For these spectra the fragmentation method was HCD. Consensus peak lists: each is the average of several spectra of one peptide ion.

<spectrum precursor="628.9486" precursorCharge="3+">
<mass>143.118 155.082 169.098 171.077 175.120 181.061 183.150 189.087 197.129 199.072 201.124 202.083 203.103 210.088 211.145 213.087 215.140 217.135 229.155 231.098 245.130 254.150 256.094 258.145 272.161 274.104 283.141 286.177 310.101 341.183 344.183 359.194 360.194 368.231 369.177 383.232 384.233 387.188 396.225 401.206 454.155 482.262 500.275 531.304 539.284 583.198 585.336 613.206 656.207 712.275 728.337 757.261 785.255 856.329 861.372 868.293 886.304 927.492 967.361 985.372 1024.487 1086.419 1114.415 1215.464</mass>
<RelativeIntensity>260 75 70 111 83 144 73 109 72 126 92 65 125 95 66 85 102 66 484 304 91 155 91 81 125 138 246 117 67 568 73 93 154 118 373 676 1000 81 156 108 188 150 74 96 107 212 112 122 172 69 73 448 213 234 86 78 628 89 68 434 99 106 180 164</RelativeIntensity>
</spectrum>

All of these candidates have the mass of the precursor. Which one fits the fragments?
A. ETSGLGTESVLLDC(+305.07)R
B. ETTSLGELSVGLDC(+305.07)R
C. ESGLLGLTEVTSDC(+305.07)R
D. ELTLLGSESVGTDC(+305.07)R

Pick C, ESGLLGLTEVTSDC(+305.07)R.

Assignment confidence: very high
Peak labels:
175.120: y1
583.198: y2
785.255: y4
886.304: y5
985.372: y6
1114.415: y7
1215.464: y8
274.104: b3
387.188: b4
500.275: b5
868.293: y5-H2O
967.361: y6-H2O
199.072: b2-H2O
256.094: b3-H2O
369.177: b4-H2O
482.262: b5-H2O
539.284: b6-H2O
189.087: a2
359.194: a4
254.150: internal-GLT-H2O
258.145: internal-SGL
272.161: internal-GLT
344.183: internal-LTE
401.206: internal-GLTE